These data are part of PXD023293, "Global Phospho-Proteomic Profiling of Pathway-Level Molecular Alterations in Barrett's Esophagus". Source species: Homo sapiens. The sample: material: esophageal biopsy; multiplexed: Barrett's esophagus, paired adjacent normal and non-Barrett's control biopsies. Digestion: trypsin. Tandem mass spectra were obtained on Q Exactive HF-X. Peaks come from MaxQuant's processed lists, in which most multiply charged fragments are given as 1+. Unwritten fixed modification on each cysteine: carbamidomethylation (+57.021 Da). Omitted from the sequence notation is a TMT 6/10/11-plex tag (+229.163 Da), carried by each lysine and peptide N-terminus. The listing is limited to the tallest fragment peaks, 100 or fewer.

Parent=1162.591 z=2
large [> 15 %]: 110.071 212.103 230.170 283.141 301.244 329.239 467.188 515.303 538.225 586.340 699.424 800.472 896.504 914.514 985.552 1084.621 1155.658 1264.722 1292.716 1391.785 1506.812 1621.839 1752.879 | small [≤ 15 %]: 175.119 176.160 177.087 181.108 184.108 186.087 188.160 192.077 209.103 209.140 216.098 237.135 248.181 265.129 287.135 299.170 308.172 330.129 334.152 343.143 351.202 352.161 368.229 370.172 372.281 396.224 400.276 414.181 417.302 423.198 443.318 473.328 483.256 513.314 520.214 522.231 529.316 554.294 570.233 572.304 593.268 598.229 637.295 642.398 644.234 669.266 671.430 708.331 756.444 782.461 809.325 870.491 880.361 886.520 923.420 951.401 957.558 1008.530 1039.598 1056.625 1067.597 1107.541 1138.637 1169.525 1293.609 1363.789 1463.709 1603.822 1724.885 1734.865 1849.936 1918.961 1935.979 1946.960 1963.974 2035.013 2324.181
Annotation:
110.071,imm. H
177.087,y2
181.108,internal AH-CO
184.108,internal PN-CO
186.087,internal NA
209.103,internal AH
209.140,internal HV-CO
212.103,internal PN
216.098,internal TN
230.170,cleaved tag
237.135,internal HV
283.141,internal PNA
287.135,internal TNA
299.170,internal NAL
301.244,a1
308.172,internal VAH
329.239,b1
330.129,internal VDD
343.143,internal MPN
352.161,internal HVD
372.281,a2
396.224,internal PNAL
400.276,b2
414.181,internal MPNA
423.198,internal AHVD
467.188,internal HVDD
483.256,internal PNALS
515.303,b3
554.294,y6-H2O
572.304,y6
586.340,b4
671.430,a5
699.424,b5
782.461,b6-H2O
800.472,b6
886.520,a7
896.504,b7-H2O
914.514,b7
957.558,a8
985.552,b8
1056.625,a9
1067.597,b9-NH3
1084.621,b9
1138.637,b10-NH3
1155.658,b10
1169.525,y11
1264.722,a11
1292.716,b11
1363.789,a12
1391.785,b12
1506.812,b13
1603.822,b14-H2O
1621.839,b14
1724.885,a15
1734.865,b15-H2O
1752.879,b15
1849.936,b16
1935.979,a17
1946.960,b17-NH3
1963.974,b17
2035.013,b18
2324.181,parent
Plausible peptides:
#1 VADALTNAVAHVDDMPNALSA (99%)
Modifications: only the fixed ones
Matched intensity: 88%
Bonds covered: 19 of 20
From protein: Hemoglobin subunit alpha (HBA1, P69905)
Position in protein: 63-83
Species: Homo sapiens
Precursor neutral mass: 2323.167 Da
Termini: one end was not made by the enzyme
Stretches of unproven order: S20-A21